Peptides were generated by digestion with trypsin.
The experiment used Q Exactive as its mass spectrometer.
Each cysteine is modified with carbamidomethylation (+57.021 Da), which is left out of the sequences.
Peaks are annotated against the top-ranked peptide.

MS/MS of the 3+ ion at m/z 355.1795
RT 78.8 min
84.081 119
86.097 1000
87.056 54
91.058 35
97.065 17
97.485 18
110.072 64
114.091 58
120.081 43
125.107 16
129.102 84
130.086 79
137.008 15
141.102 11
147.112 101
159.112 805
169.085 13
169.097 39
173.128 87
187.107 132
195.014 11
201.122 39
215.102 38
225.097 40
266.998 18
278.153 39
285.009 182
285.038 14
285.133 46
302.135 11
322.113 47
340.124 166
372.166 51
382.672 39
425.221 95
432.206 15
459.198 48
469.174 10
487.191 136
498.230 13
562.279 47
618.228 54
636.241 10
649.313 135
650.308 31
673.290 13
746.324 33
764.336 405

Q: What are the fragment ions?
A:
immonium K-NH3	84.081
immonium L/I	86.097
immonium H	110.072
immonium F	120.081
y1-H2O	129.102
y1-NH3	130.086
y1	147.112
internal SV-CO	159.112
internal SV-H2O	169.097
a2	173.128
internal SV	187.107
b2	201.122
internal VD	215.102
internal SH	225.097
y2	278.153
internal HF	285.133
internal SVD	302.135
internal DSH-H2O	322.113
internal DSH	340.124
internal SHF	372.166
y6++	382.672
y3	425.221
y7++	432.206
internal DSHF	487.191
y4	562.279
y5	649.313
y6-H2O	746.324
y6	764.336

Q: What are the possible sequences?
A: LSVDSHFMK (0.99)

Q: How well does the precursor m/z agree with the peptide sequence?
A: The error is -0.1 ppm, given a calculated m/z of 355.1795.

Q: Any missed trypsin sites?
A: It has none.

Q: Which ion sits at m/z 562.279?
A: m/z 562.279, ion y4, the last 4 residues (HFMK), charge 1+.